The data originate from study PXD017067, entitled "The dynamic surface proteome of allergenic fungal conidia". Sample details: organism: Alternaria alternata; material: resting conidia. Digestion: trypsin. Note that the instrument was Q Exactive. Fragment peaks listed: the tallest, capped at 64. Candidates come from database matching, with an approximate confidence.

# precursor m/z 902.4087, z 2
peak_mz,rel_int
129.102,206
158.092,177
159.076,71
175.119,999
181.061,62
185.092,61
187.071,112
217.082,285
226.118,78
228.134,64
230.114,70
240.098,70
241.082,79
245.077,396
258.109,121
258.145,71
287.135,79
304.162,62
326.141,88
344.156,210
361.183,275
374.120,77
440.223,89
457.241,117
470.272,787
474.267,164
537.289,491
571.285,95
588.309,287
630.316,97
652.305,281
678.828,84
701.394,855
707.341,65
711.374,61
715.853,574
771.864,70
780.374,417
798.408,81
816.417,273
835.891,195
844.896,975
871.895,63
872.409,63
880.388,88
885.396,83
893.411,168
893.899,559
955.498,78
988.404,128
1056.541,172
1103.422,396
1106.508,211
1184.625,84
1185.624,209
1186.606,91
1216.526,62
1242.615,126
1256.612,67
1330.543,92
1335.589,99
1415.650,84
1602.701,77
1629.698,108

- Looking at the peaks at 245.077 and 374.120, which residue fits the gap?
  With a residue mass of 129.043, glutamate (E) matches the gap of 129.043.

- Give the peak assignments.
  175.119 = y1 +R, 304.162 = y2 +E, 361.183 = y3 +G, 474.267 = y4 +L, 588.309 = y5 +N, 701.394 = y6 +I, 816.417 = y7 +D, 537.289 = y9^2 +TR, 630.316 = y11^2 +GE, 715.853 = y13^2 +GN, 780.374 = y14^2 +E, 844.896 = y15^2 +E, 245.077 = b2 +DE, 374.120 = b3 +E, 988.404 = b9, 1103.422 = b10 +D, 1330.543 = b12 +IN, 1629.698 = b15 +LGE, 158.092 = y1-NH3, 287.135 = y2-NH3, 344.156 = y3-NH3, 457.241 = y4-NH3, 571.285 = y5-NH3, 798.408 = y7-H2O, 955.498 = y8-NH3, 1056.541 = y9-NH3, 1242.615 = y11-NH3, 678.828 = y12-NH3^2, 707.341 = y13-NH3^2, 771.864 = y14-NH3^2, 835.891 = y15-H2O^2, 217.082 = a2, 893.411 = prec-H2O^2, 893.899 = prec-NH3^2, 159.076 = internal EG-CO, 187.071 = internal EG, 228.134 = internal IN

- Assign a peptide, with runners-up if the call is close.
  - DEEGNGETRDINLGER, probability 99%

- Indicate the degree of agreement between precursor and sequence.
  By calculation the m/z is 902.4088, which means an error of -0.1 ppm.

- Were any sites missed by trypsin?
  Count: 1. Location: after R9.

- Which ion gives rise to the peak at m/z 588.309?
  Ion y5 is the peak at m/z 588.309: the last 5 residues (NLGER), charge 1+.

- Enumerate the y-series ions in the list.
  y1, y2, y3, y4, y5, y6, y7, y9, y11, y13, y14 and y15.